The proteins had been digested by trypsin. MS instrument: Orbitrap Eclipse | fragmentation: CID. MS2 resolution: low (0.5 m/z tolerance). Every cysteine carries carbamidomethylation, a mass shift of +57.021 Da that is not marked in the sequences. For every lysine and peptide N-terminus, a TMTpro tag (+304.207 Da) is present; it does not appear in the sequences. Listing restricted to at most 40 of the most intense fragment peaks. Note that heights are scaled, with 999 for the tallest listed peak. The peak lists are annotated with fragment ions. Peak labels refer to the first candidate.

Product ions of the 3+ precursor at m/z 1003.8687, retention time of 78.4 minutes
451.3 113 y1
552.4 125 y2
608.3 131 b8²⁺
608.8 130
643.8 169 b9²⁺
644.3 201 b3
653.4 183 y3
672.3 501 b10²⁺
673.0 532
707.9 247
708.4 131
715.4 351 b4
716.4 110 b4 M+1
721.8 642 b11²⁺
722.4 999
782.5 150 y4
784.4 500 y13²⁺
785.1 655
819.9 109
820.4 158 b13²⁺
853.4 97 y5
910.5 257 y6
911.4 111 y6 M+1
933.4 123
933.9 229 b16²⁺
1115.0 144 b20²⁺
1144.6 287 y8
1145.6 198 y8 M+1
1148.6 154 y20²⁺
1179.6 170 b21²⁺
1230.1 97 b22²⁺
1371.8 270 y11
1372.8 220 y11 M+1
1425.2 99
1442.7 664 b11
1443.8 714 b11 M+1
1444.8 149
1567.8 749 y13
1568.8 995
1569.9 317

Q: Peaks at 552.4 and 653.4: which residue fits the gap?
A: Here the gap is 101.0, a match for threonine (T) with its residue mass of 101.0.

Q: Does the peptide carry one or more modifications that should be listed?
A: The answer is no.

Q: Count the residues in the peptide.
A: A total of 24 residues.

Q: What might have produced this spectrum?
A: SDHAPFQQAGVPVGGIFSGAETTK (prob. 0.99)